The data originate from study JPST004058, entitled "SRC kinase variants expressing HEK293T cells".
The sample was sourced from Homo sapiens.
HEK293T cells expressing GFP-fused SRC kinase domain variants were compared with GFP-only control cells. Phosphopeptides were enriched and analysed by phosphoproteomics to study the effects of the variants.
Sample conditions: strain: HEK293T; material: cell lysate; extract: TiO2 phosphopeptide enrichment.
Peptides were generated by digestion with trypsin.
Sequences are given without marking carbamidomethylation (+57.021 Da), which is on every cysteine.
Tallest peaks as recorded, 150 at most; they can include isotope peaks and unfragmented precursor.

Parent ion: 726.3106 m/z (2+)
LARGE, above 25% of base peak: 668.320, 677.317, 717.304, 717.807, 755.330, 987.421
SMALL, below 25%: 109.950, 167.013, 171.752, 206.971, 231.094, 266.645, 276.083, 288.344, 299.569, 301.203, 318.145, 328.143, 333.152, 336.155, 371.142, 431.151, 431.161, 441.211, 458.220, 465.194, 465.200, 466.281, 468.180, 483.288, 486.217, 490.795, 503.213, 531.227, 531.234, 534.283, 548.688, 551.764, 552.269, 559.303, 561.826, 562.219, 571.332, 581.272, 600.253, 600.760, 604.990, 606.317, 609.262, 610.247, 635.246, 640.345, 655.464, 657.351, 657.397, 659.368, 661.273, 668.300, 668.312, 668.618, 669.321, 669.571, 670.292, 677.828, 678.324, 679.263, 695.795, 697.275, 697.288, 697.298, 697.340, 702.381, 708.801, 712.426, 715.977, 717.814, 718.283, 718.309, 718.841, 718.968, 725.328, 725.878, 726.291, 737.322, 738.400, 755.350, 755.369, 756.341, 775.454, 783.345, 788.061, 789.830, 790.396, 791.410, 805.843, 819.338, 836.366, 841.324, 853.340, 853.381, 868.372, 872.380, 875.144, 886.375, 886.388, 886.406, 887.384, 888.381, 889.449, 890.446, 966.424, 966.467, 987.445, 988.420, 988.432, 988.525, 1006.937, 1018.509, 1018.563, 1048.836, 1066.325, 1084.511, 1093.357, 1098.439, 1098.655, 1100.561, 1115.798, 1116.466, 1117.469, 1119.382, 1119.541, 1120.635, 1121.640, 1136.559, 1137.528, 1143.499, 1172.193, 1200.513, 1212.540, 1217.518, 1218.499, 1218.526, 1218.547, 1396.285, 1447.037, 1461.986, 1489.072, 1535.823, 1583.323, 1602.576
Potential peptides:
- SFTETMSSLS[Phospho]PGK (very strong)
Formula: C58H95N14O25PS
Calculated mass: 1450.6051 Da
Precursor mass error: +1.1 ppm
Matched intensity: 39%
Cleavages seen: 8 of 12
Source protein: MYG1 exonuclease (MYG1, Q9HB07)
Location: 111-123
Taxon: Homo sapiens
Residues whose order the peaks leave open: S1-F2, S10-K13
Peaks accounted for: 468.180 is y_4, 581.272 is y_5, 668.300 is y_6, 755.330 is y_7, 886.375 is y_8, 987.421 is y_9, 1116.466 is y_10, 1217.518 is y_11, 609.262 is y_11^2+, 336.155 is b_3, 465.200 is b_4, 697.288 is b_6, 483.288 is y_5-98, 657.351 is y_7-98, 737.322 is y_7-18, 868.372 is y_8-18, 889.449 is y_9-98, 1098.439 is y_10-18, 1119.541 is y_11-98, 600.253 is y_11-18^2+, 318.145 is b_3-18, 853.340 is b_8-18, 966.424 is b_9-18, 677.317 is precursor-98^2+, 717.304 is precursor-18^2+, 600.760 is y_11-18^2+ isotope, 717.807 is precursor-18^2+ isotope, 718.309 is precursor-18^2+ 2nd isotope, 890.446 is y_9-98 isotope, 988.420 is y_9 isotope, 988.432 is y_9 isotope, 1117.469 is y_10 isotope, 1218.526 is y_11 isotope